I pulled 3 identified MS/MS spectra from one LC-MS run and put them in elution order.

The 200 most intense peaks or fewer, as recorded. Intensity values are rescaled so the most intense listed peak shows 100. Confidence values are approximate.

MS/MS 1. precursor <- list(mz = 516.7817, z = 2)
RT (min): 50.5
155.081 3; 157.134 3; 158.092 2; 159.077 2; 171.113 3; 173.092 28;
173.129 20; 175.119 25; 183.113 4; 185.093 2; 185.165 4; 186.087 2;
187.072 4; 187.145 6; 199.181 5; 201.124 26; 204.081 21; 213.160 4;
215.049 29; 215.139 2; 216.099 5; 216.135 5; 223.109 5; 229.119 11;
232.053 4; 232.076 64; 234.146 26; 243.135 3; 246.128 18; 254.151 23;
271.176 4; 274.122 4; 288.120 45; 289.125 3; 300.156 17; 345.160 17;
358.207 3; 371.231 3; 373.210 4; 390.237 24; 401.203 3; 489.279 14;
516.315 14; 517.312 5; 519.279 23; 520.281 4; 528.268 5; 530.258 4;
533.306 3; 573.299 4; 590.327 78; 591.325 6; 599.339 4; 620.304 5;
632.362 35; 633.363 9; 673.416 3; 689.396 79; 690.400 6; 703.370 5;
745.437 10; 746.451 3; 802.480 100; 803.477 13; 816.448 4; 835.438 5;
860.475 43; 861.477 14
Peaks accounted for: b2-H2O+ (155.081), b2+ (173.092), y2-H2O+ (216.135), y2+ (234.146), b3+ (288.120), b3+ 13C (289.125), internal ADI (300.156), y4-NH3+ (373.210), y4+ (390.237), b4+ (401.203), y5+ (519.279), y5+ 13C (520.281), y6+ (632.362), y6+ 13C (633.363), y8+ (860.475), y8+ 13C (861.477)
First choice: TADIIEGVSK
Est. probability: 0.99
Looks chimeric with: AC(cam)LVTNSLR, charge 2, m/z 517.27; its peaks: y1+ (175.119), b2+ (232.076), b3+ (345.160), y4+ (489.279), y5+ (590.327), y6+ (689.396), y7+ (802.480)

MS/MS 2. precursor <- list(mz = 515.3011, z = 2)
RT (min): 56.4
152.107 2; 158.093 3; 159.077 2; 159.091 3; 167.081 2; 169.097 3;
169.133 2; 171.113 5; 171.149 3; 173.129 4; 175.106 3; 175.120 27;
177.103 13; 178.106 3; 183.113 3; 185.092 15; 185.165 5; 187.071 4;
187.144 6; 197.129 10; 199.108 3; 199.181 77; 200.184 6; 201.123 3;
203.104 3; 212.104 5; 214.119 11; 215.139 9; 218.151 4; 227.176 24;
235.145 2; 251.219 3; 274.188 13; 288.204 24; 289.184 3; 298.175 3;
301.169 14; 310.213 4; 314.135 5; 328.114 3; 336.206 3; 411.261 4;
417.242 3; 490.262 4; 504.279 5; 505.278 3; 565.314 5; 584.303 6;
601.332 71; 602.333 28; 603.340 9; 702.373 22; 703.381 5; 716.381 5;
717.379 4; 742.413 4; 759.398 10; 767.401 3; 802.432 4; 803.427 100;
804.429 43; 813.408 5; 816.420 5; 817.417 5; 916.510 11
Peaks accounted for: y1-NH3+ (158.093), internal PS-H2O (167.081), internal TP-CO (171.113), internal TT-CO (175.106), y1+ (175.120), internal PS (185.092), internal LT-CO (187.144), internal LT-H2O (197.129), internal TP (199.108), a2+ (199.181), a2+ 13C (200.184), internal TT (203.104), internal LT (215.139), b2+ (227.176), y2+ (288.204), y5++ (301.169), b3-H2O+ (310.213), internal PSE (314.135), b4-H2O+ (411.261), y3+ (417.242), y4+ (504.279), y4+ 13C (505.278), y5-NH3+ (584.303), y5+ (601.332), y5+ 13C (602.333), y5+ 13C2 (603.340), y6+ (702.373), y6+ 13C (703.381), y7+ (803.427), y7+ 13C (804.429), y8+ (916.510)
First choice: LLTTPSEIR
Est. probability: 0.99

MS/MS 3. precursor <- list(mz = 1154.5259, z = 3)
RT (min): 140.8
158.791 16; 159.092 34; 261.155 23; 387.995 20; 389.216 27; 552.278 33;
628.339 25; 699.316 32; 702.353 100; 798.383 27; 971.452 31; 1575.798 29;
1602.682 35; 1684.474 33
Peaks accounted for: W immonium (159.092), y2+ (261.155), y3+ (389.216), y4+ (552.278), y5+ (699.316), b6+ (702.353), y6+ (798.383), b9+ (971.452), b15+ (1575.798)
First choice: ERPGYVPGDLLGASYWVDNSDEGWVM(ox)YQNK
Est. probability: 0.90

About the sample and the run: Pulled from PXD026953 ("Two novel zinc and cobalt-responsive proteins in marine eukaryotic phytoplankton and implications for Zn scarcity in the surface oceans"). Conditions of this sample: organism: Thalassiosira pseudonana; strain: CCMP1335; material: whole cells; treatment: cobalt added (no zinc); time: log phase; medium: EDTA-buffered trace metal seawater medium. The digest was prepared with trypsin. Mass spectrometer used: Q Exactive.